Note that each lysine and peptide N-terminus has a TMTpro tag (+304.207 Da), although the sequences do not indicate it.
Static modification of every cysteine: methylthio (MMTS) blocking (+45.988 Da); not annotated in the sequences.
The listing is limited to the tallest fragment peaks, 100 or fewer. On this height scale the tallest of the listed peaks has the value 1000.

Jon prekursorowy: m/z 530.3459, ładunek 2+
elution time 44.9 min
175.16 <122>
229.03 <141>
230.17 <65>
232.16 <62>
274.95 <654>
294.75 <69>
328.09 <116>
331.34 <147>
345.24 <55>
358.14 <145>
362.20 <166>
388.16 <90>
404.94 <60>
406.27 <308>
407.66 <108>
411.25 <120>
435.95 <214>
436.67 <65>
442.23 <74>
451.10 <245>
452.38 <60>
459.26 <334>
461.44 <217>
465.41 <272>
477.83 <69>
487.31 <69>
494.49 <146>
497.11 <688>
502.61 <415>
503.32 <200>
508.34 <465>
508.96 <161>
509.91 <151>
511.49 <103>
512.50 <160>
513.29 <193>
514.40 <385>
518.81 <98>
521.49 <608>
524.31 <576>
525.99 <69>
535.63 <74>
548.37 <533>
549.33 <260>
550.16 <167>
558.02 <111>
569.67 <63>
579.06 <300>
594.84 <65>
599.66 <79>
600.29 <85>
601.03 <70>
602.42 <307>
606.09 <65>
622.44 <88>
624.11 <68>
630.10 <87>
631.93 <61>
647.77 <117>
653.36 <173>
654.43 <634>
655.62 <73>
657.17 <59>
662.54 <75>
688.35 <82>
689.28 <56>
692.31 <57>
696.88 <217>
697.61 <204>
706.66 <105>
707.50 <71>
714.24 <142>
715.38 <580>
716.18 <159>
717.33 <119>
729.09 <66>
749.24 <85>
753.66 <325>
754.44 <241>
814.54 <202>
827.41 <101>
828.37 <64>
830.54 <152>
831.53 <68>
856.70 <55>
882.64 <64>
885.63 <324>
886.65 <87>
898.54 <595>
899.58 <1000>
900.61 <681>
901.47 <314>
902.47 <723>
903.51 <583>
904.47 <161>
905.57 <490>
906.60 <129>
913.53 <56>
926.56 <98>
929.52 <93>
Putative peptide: TPVLVAR [90%]
PTMs: only the fixed ones | Formula: C42[13C]7H87N11[15N]2O12 | Monoisotopic mass: 1058.6773 Da | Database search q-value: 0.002 | Protein: Kinase D-interacting substrate of 220 kDa (KIDINS220, Q9ULH0) | Protein's organism: Homo sapiens | Order not fixed by the main ion series: none
Marked peaks:
  175.16 y1
  345.24 y3
  406.27 b1
  503.32 b2
  521.49 prec-H2O^2
  602.42 b3
  654.43 y6
  655.62 y6 iso1
  715.38 b4
  814.54 b5
  885.63 b6
  886.65 b6 iso1

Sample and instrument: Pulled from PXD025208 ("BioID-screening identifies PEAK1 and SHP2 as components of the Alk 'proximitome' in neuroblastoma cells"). The sample comes from Homo sapiens. Sample conditions: strain: neuroblastoma cell line expressing inducible ALK-BirA*; material: cells; extract: streptavidin pull-down of biotinylated proteins. The protein sample was treated with trypsin for digestion. Mass spectrometer: Orbitrap Fusion Lumos. Fragmentation method: CID. Low-resolution MS/MS; allow 0.5 m/z on fragment masses.